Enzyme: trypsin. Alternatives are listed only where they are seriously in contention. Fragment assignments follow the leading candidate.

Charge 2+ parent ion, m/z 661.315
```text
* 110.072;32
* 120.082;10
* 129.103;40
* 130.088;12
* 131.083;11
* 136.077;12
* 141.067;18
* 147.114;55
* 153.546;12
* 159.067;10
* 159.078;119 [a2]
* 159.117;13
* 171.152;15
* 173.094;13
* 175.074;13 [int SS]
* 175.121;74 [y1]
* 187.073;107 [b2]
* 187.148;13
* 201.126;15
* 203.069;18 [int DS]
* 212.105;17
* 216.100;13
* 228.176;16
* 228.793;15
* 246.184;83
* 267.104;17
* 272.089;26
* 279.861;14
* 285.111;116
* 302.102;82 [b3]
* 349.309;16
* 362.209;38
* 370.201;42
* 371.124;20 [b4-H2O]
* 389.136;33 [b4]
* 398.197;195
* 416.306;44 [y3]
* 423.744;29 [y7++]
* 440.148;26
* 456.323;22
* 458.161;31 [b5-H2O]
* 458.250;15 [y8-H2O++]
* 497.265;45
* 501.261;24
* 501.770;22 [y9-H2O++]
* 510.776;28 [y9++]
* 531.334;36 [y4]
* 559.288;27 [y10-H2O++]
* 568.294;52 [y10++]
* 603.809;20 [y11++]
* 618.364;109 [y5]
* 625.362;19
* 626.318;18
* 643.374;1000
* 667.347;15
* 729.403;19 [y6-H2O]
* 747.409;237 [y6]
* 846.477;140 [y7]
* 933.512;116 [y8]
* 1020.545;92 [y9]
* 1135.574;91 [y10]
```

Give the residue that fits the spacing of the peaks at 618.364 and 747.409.
Gap 129.045: glutamate (E), residue mass 129.043.

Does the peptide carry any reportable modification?
No.

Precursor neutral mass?
1320.615 Da, calculated as (m/z − 1.00728) × 2.

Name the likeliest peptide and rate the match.
DADSSVESDLKR
Confidence: 99%
Other possibilities: none in contention